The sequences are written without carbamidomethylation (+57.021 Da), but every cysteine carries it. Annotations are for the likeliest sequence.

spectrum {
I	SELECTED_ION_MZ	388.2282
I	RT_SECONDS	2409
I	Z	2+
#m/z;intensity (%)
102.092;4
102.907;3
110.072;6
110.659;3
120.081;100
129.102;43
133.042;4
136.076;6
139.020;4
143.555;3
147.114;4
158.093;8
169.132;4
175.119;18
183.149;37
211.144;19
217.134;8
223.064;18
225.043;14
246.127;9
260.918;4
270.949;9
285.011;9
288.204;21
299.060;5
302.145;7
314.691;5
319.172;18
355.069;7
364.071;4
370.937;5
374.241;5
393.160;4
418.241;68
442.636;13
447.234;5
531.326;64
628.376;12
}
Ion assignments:
175.12 y1 +R
319.17 y3 +SG
418.24 y4 +V
531.33 y5 +L
628.38 y6 +P
314.69 y6++
158.09 y1-NH3
302.15 y3-NH3
217.13 a2
183.15 int(PL-CO)
211.14 int(PL)
120.08 Imm-F
Assignment: FPLVSGR
Probability correct: 98%
Lower-ranked matches: none found
Modifications: none
Theoretical neutral mass: 774.4388 Da
Share of listed intensity explained: 63%
Bond coverage: 5 of 6
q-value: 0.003
Source protein: Endonuclease/exonuclease/phosphatase domain-containing protein (HMPREF9195_01522, A0AA87NLS0)
Residues the ladder does not order: S5-G6

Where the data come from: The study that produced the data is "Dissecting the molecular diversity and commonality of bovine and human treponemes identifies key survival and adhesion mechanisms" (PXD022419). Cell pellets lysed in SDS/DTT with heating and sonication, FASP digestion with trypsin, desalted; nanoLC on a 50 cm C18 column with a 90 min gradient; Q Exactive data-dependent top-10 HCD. The sample: material: cell pellet. Peptides were generated by digestion with trypsin. These spectra were measured on Q Exactive.